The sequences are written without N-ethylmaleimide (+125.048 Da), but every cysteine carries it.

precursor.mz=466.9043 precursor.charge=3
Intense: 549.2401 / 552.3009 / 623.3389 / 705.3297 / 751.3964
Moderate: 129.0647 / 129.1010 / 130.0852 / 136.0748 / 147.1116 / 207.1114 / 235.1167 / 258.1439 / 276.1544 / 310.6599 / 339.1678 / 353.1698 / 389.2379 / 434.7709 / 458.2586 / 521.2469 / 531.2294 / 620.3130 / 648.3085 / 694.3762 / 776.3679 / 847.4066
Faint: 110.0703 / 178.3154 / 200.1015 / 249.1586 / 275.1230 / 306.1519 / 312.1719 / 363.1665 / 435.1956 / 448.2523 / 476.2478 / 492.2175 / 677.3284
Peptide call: PHAEGGVGAAYIEK
Confidence: 0.50
Close rivals: PHAEGGVGAAYLEK, probability 0.50
These differ only by I and L, which have the same mass.
Fragment ions (first sequence): 549.2401 is b6, 751.3964 is y7, 623.3389 is y5, 552.3009 is y4, 705.3297 is b8, 648.3085 is b7, 389.2379 is y3, 521.2469 is a6, 694.3762 is y6, 620.3130 is a7, 235.1167 is b2, 276.1544 is y2, 136.0748 is immonium Y, 776.3679 is b9, 531.2294 is b6-H2O, 147.1116 is y1, 129.0647 is int. GA, 258.1439 is y2-H2O, 129.1010 is y1-H2O, 847.4066 is b10, 130.0852 is y1-NH3, 353.1698 is b8^2, 492.2175 is b5, 110.0703 is immonium H, 435.1956 is b4, 312.1719 is y5^2, 363.1665 is int. GAAY, 275.1230 is b6^2, 200.1015 is int. GAA, 306.1519 is b3

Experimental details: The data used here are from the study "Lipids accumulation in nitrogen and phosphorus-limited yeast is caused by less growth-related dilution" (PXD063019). The study covers Yarrowia lipolytica and Rhodotorula toruloides. Sample conditions: strain: IFO0880; material: cells; method: label-free data-dependent acquisition, Orbitrap Fusion Lumos. The protease used was trypsin. Fragmentation | HCD.